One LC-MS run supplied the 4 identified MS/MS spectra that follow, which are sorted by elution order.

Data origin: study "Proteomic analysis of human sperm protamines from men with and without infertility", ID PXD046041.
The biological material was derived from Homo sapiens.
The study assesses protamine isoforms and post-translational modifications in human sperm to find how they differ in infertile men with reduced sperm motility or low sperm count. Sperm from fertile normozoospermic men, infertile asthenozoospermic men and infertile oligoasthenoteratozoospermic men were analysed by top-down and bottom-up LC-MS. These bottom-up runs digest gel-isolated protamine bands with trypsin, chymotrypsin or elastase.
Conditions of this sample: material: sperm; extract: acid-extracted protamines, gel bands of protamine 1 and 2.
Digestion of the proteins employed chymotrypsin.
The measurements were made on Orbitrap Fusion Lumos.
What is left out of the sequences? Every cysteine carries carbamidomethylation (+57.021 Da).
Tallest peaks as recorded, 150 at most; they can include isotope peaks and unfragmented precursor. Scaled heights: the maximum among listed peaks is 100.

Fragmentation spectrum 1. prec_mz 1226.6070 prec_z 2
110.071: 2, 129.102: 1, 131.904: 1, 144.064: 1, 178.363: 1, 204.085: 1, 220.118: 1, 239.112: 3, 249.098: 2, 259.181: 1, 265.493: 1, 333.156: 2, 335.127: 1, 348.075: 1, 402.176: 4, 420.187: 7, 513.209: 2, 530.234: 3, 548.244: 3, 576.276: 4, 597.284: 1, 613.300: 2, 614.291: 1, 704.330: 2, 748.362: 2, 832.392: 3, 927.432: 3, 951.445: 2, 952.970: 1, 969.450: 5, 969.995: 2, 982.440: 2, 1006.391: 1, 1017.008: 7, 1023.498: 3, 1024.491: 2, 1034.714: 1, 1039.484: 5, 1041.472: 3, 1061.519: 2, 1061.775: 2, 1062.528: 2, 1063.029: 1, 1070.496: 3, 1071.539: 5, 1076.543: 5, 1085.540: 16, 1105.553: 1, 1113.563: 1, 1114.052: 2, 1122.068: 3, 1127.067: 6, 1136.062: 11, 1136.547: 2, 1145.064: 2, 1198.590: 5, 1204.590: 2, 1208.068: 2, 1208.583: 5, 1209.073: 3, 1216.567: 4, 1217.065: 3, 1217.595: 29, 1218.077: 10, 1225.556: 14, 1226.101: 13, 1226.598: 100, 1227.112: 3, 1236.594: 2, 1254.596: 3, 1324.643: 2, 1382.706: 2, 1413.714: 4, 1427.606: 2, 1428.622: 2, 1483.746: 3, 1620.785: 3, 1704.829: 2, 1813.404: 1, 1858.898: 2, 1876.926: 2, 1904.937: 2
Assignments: 420.187 (y3) | 548.244 (y4) | 748.362 (y6) | 1039.484 (y9) | 1254.596 (y11) | 1382.706 (y12) | 1483.746 (y13) | 1620.785 (y14) | 1876.926 (y16) | 333.156 (b3) | 576.276 (b5) | 704.330 (b6) | 832.392 (b7) | 969.450 (b8) | 1070.496 (b9) | 1198.590 (b10) | 1413.714 (b12) | 1704.829 (b15) | 1904.937 (b17) | 952.970 (b17++) | 1017.008 (b18++) | 1085.540 (b19++) | 1136.062 (b20++) | 402.176 (y3-H2O) | 530.234 (y4-H2O) | 1236.594 (y11-H2O) | 1858.898 (y16-H2O) | 951.445 (b8-H2O) | 1076.543 (b19-H2O++) | 1127.067 (b20-H2O++) | 1217.595 (p-H2O++) | 1218.077 (p-NH3++) | 1226.598 (p++) | 239.112 (int. HT) | 110.071 (immonium H)
Rank 1: FGQKDQQHTKSKGSFSIQHTY - 99%

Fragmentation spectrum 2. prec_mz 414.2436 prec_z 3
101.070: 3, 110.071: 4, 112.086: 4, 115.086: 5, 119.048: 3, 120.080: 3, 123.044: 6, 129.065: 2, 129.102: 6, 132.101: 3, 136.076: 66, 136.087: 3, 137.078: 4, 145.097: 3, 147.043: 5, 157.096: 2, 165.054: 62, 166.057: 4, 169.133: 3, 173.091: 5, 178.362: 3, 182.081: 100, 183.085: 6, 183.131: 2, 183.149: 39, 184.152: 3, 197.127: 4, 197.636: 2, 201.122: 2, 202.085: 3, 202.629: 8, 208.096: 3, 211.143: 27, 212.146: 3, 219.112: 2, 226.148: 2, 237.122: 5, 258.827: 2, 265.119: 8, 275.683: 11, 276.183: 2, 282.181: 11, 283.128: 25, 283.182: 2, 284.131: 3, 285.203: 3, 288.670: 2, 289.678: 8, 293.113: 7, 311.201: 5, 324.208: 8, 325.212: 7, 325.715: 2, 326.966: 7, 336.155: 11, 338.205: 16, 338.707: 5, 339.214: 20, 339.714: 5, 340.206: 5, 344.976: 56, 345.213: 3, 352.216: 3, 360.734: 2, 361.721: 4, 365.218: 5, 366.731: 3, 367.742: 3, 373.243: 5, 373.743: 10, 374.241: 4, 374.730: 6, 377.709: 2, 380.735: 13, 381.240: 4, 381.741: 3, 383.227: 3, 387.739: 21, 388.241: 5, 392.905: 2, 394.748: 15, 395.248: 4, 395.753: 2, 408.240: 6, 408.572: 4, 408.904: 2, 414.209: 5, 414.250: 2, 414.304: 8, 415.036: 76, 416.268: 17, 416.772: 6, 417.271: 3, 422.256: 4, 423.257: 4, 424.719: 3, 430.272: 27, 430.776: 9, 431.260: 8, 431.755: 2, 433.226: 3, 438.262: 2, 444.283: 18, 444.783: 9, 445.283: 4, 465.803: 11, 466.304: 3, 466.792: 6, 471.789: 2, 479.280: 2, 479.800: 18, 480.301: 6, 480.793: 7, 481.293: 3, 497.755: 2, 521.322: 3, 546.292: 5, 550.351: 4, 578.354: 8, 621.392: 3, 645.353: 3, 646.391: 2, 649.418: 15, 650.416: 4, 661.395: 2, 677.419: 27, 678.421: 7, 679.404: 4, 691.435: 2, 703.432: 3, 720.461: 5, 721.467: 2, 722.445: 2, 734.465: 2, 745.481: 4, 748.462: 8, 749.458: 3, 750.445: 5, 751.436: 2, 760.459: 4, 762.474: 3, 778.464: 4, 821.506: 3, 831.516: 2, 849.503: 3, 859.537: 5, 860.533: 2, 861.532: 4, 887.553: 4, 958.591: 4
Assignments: 182.081 (y1) | 283.128 (y2) | 285.203 (b2) | 422.256 (b3) | 479.280 (b4) | 578.354 (b5) | 289.678 (b5++) | 677.419 (b6) | 339.214 (b6++) | 387.739 (b7++) | 887.553 (b8) | 444.283 (b8++) | 958.591 (b9) | 479.800 (b9++) | 265.119 (y2-H2O) | 336.155 (y3-H2O) | 546.292 (y5-H2O) | 645.353 (y6-H2O) | 202.629 (b3-H2O++) | 521.322 (b10-H2O++) | 408.240 (p-H2O+++) | 282.181 (int. PLA) | 383.227 (int. PLAT) | 110.071 (immonium H) | 112.086 (immonium R-NH3) | 136.076 (immonium Y) | 137.078 (immonium Y isotope) | 183.085 (y1 isotope) | 283.182 (int. PLA isotope) | 284.131 (y2 isotope) | 339.714 (b6++ isotope) | 388.241 (b7++ isotope) | 408.572 (p-H2O+++ isotope) | 408.904 (p-H2O+++ 2nd isotope) | 444.783 (b8++ isotope) | 445.283 (b8++ 2nd isotope) | 480.301 (b9++ isotope) | 678.421 (b6 isotope)
Rank 1: RKHGVVPLATY - 99%

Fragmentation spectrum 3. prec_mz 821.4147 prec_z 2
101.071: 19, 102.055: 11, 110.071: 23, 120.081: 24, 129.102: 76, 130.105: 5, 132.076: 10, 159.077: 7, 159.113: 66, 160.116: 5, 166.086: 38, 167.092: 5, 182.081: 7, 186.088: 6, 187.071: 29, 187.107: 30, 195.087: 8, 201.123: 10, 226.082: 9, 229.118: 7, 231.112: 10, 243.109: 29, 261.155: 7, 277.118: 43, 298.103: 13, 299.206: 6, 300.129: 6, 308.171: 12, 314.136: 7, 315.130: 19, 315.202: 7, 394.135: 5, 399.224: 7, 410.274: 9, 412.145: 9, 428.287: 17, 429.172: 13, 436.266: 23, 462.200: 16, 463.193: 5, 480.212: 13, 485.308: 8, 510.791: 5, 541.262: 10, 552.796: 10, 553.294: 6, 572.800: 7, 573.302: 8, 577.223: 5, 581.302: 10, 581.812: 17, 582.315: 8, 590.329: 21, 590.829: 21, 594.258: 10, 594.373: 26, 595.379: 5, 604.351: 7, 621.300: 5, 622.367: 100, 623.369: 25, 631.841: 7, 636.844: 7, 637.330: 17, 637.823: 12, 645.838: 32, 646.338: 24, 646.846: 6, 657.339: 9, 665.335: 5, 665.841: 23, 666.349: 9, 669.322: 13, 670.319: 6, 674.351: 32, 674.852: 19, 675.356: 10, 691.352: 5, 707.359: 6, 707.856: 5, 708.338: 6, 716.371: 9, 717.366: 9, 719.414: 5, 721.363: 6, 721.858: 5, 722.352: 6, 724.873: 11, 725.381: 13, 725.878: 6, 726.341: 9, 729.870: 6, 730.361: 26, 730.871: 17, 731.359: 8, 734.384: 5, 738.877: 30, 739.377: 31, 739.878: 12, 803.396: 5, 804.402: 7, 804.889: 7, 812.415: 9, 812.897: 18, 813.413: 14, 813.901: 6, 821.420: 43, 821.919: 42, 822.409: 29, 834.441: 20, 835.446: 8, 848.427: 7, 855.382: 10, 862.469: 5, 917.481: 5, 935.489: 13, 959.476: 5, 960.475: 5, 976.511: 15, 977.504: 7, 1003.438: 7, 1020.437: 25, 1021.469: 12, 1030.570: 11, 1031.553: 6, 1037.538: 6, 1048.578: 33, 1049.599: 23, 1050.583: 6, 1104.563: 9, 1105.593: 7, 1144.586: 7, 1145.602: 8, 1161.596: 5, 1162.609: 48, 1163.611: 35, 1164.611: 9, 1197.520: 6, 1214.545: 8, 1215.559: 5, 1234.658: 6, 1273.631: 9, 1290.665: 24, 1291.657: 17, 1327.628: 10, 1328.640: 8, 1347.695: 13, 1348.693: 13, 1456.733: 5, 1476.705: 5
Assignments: 166.086 (y1) | 480.212 (y4) | 594.258 (y5) | 1214.545 (y11) | 1327.628 (y12) | 187.107 (b2) | 315.202 (b3) | 428.287 (b4) | 485.308 (b5) | 622.367 (b6) | 719.414 (b7) | 834.441 (b8) | 935.489 (b9) | 1048.578 (b10) | 1162.609 (b11) | 581.812 (b11++) | 1290.665 (b12) | 645.838 (b12++) | 1347.695 (b13) | 674.351 (b13++) | 738.877 (b14++) | 277.118 (y2-H2O) | 462.200 (y4-H2O) | 577.223 (y5-NH3) | 1003.438 (y9-NH3) | 1197.520 (y11-NH3) | 410.274 (b4-H2O) | 604.351 (b6-H2O) | 917.481 (b9-H2O) | 1030.570 (b10-H2O) | 1031.553 (b10-NH3) | 1145.602 (b11-NH3) | 572.800 (b11-H2O++) | 573.302 (b11-NH3++) | 1273.631 (b12-NH3) | 636.844 (b12-H2O++) | 637.330 (b12-NH3++) | 665.335 (b13-H2O++) | 665.841 (b13-NH3++) | 729.870 (b14-H2O++) | 730.361 (b14-NH3++) | 159.113 (a2) | 594.373 (a6) | 812.415 (p-H2O++) | 812.897 (p-NH3++) | 159.077 (int. GE-CO) | 167.092 (int. GH-CO) | 186.088 (int. QG) | 187.071 (int. GE) | 195.087 (int. GH) | 243.109 (int. NQ) | 299.206 (int. KLG) | 300.129 (int. NQG) | 308.171 (int. LGH) | 314.136 (int. PDT) | 315.130 (int. QGE) | 429.172 (int. NQGE) | 436.266 (int. KLGH) | 541.262 (int. PDTLN) | 669.322 (int. PDTLNQ) | 101.071 (immonium Q) | 102.055 (immonium E) | 110.071 (immonium H) | 120.081 (immonium F) | 160.116 (a2 isotope) | 582.315 (b11++ isotope) | 595.379 (a6 isotope) | 623.369 (b6 isotope) | 646.338 (b12++ isotope) | 674.852 (b13++ isotope) | 675.356 (b13++ 2nd isotope) | 739.377 (b14++ isotope) | 739.878 (b14++ 2nd isotope) | 835.446 (b8 isotope) | 1163.611 (b11 isotope) | 1164.611 (b11 2nd isotope) | 1215.559 (y11 isotope) | 1328.640 (y12 isotope) | 1348.693 (b13 isotope)
Rank 1: SVKLGHPDTLNQGEF - 99%

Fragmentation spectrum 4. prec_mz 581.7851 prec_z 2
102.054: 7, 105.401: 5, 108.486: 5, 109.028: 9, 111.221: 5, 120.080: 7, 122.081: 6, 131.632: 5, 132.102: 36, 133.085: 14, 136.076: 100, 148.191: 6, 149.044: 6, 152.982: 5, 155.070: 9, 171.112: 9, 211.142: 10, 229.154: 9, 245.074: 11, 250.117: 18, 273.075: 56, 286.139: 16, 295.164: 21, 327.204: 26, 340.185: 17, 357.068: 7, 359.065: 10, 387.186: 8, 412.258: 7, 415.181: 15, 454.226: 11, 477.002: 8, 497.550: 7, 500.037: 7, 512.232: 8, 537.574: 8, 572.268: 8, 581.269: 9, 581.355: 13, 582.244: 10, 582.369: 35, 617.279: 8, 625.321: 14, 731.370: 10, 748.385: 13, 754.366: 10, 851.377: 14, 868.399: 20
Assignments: 132.102 (y1) | 295.164 (y2) | 748.385 (y6) | 171.112 (b2) | 286.139 (b3) | 415.181 (b4) | 512.232 (b5) | 625.321 (b6) | 754.366 (b7) | 868.399 (b8) | 851.377 (b8-NH3) | 387.186 (a4) | 211.142 (int. PL) | 245.074 (int. DE) | 340.185 (int. EPL) | 454.226 (int. PLEN) | 102.054 (immonium E) | 136.076 (immonium Y)
Rank 1: IGDEPLENYL - 99%